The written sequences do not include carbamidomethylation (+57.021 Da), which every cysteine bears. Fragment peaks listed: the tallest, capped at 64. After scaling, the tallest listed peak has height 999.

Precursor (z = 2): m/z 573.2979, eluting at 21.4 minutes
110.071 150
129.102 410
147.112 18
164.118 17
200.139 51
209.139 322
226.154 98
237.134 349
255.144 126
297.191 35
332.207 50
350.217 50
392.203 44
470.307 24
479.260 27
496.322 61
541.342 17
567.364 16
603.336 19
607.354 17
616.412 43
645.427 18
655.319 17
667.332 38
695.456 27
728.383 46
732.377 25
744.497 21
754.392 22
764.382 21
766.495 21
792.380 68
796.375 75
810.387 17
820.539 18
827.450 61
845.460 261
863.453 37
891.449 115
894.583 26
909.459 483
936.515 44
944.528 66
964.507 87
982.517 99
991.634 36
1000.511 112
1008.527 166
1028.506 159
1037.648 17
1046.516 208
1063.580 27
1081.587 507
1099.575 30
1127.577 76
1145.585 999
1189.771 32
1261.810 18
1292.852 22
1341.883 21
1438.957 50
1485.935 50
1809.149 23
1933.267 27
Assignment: HVIEKM(ox)HHV, 99%
Modified residues: oxidation on M6 | Formula: C50H80N16O13S | Calculated mass: 1144.5811 Da | Precursor mass error: +0.1 ppm | Intensity explained: 62% | Cleavages seen: 8 of 8 | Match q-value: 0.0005 | From protein: Interferon-induced helicase C domain-containing protein 1 (IFIH1, Q9BYX4) | Observed mass: 1144.581 Da
Peak annotations: y2 (255.144), y3 (392.203), y5 (667.332), y6 (796.375), y7 (909.459), y8 (1008.527), b2 (237.134), b3 (350.217), b4 (479.260), b5 (607.354), b6 (754.392), b7 (891.449), b8 (1028.506), y5-CH4SO (603.336), y6-CH4SO (732.377), y7-CH4SO (845.460), y8-CH4SO (944.528), b3-H2O (332.207), b7-CH4SO (827.450), b8-CH4SO (964.507), a2 (209.139), a7 (863.453), a8 (1000.511), parent (1145.585), imm(H) (110.071)

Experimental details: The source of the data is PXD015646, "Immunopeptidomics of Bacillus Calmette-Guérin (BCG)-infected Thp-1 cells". Recorded for this sample: organism: Homo sapiens infected with Mycobacterium bovis BCG; strain: THP-1; material: macrophage-like cells (PMA-differentiated); treatment: infection with BCG-GFP; extract: HLA class I-bound peptides (W6/32 immunoprecipitation); fraction: pooled odd HPLC fractions. Data were acquired on peptides that had not been treated with a protease. The mass spectrometer used for acquisition was Orbitrap Fusion Lumos.